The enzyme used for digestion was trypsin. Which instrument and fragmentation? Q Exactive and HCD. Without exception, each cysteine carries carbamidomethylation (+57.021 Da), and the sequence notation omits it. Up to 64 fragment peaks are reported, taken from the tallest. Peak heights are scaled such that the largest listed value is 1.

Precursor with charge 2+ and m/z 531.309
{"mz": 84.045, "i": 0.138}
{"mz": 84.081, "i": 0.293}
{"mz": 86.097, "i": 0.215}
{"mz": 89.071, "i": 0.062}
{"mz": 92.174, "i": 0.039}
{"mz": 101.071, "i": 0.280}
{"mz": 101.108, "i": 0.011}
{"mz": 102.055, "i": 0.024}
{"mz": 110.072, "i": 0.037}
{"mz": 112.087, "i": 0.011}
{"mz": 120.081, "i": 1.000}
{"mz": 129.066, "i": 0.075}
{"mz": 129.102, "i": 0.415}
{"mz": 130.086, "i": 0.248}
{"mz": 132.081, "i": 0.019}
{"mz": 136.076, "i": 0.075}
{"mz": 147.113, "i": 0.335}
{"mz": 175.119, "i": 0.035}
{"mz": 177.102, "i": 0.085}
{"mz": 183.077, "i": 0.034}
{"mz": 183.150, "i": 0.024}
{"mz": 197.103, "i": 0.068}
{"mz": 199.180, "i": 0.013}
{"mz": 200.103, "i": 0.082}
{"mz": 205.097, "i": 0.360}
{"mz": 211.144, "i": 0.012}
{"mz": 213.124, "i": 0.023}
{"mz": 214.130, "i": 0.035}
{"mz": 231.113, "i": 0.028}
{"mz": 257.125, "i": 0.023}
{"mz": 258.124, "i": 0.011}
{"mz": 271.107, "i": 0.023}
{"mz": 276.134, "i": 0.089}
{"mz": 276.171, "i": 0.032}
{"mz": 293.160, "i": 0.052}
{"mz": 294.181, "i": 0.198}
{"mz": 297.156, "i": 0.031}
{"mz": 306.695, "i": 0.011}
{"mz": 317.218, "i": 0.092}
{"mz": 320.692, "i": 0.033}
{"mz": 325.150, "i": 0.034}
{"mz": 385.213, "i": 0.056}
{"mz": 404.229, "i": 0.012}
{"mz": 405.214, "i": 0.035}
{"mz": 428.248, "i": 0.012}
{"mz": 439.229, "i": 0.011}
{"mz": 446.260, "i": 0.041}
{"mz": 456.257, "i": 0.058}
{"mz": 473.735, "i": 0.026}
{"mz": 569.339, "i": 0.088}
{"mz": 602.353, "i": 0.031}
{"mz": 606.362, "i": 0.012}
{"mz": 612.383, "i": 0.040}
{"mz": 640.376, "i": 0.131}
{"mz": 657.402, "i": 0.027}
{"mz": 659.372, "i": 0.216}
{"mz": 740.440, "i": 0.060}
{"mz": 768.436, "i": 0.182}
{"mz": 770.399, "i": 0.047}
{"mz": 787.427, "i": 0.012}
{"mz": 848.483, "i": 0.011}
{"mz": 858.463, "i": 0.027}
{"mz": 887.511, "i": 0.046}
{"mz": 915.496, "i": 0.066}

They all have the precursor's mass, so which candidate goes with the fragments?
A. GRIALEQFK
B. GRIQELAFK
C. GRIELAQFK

C fits best. For the b and y ions, the match counts are 8 for A, 6 for B and 11 for C.

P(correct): 0.99
Labelled peaks:
immonium E-H2O: 84.05
immonium K-NH3: 84.08
immonium L/I: 86.10
immonium Q: 101.07
immonium K: 101.11
immonium E: 102.06
immonium R-NH3: 112.09
immonium F: 120.08
y1-H2O: 129.10
y1-NH3: 130.09
y1: 147.11
b2-NH3: 197.10
int AQ: 200.10
b2: 214.13
b5-H2O²⁺: 276.17
y2: 294.18
b6²⁺: 320.69
y3-H2O: 404.23
y3-NH3: 405.21
b4-NH3: 439.23
b4: 456.26
b5: 569.34
y5: 606.36
a6: 612.38
b6: 640.38
a7: 740.44
b7: 768.44
y7: 848.48
a8: 887.51
b8: 915.50
Further peaks fit a co-eluting peptide: FGAQGGVEGLK (2+, m/z 531.78): b2 205.10, b3 276.13, y3 317.22, y4 446.26, y6 602.35, y7 659.37, y8 787.43, y9 858.46